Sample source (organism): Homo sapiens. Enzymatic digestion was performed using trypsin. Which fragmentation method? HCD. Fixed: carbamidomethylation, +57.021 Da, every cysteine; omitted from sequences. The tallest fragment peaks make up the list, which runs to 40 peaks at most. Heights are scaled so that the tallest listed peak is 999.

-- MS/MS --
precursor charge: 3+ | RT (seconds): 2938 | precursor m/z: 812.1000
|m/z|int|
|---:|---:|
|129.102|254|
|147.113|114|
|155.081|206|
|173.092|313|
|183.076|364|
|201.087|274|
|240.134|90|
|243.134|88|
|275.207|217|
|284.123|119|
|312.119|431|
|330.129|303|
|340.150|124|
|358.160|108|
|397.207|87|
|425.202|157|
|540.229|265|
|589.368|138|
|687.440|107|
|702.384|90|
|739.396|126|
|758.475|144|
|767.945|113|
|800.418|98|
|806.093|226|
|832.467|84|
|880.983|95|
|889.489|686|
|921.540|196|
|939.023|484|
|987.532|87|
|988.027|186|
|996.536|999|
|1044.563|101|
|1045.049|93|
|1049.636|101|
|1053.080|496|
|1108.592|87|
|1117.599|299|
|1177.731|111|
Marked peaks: 129.102: y(1)-H2O, 147.113: y(1), 173.092: a(2), 183.076: b(2)-H2O, 201.087: b(2), 243.134: internal EL, 275.207: y(2), 312.119: b(3)-H2O, 330.129: b(3), 340.150: internal ELD-H2O, 358.160: internal ELD, 425.202: b(4)-H2O, 540.229: b(5)-H2O, 589.368: y(10)²⁺, 687.440: y(6), 702.384: y(18)³⁺, 758.475: y(7), 767.945: y(13)²⁺, 806.093: precursor-H2O³⁺, 832.467: y(14)²⁺, 880.983: y(15)-NH3²⁺, 889.489: y(15)²⁺, 921.540: y(8), 939.023: y(16)²⁺, 987.532: y(17)-H2O²⁺, 988.027: y(17)-NH3²⁺, 996.536: y(17)²⁺, 1044.563: y(18)-NH3²⁺, 1049.636: y(9), 1053.080: y(18)²⁺, 1108.592: y(19)-H2O²⁺, 1117.599: y(19)²⁺, 1177.731: y(10)
Ranked matches: {"EAELDVNEELDKKYAGLLEKK": 0.90}
Modifications: none; Monoisotopic mass: 2433.2639 Da; Mass error: +5.9 ppm; Share of listed intensity explained: 91%; Backbone bonds with an ion: 14 of 20; Protein match: Platelet-activating factor acetylhydrolase IB subunit beta (PAFAH1B1, P43034); Species: Homo sapiens; Precursor neutral mass: 2433.278 Da; Order not fixed by the main ion series: E1-A2, E9-D11, G16-E19